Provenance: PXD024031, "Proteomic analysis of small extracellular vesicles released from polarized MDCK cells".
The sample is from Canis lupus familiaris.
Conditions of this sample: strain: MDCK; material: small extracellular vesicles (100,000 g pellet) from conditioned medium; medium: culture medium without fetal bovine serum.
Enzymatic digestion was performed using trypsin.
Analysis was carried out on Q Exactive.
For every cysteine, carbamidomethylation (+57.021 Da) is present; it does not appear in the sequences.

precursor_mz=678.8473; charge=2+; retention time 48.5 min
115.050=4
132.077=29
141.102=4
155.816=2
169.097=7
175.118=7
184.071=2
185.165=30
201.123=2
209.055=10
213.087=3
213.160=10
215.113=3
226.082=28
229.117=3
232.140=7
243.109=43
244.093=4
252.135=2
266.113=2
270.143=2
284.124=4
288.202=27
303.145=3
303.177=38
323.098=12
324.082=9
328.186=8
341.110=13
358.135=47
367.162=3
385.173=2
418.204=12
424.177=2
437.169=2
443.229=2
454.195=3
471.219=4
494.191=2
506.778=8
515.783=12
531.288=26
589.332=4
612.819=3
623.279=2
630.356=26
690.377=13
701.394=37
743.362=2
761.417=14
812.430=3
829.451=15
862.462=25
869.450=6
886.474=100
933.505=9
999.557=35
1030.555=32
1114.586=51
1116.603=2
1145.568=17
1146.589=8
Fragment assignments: 175.118 is y1; 232.140 is y2; 303.177 is y3; 418.204 is y4; 531.288 is y5; 630.356 is y6; 701.394 is y7; 829.451 is y8; 886.474 is y9; 999.557 is y10; 1114.586 is y11; 243.109 is b2; 358.135 is b3; 471.219 is b4; 812.430 is y8-NH3; 869.450 is y9-NH3; 612.819 is y12-H2O++; 226.082 is b2-NH3; 341.110 is b3-NH3; 454.195 is b4-NH3; 215.113 is a2; 201.123 is internal DL-CO; 229.117 is internal DL; 244.093 is internal QD
Rank 1: NQDLGQAVLDAGR
How sure: 0.99
Other contenders: none
Elemental formula: C55H93N19O21
Error: +0.5 ppm
Bond coverage: 11 of 12
Protein: Laminin subunit alpha-5 (LAMA5, A0A8C0Z4K3)
Likely also present: VIDPATATSVDLR (2+, m/z 679.37): 213.160 is b2; 288.202 is y2; 328.186 is b3; 589.332 is y5; 690.377 is y6; 761.417 is y7; 862.462 is y8; 933.505 is y9; 1030.555 is y10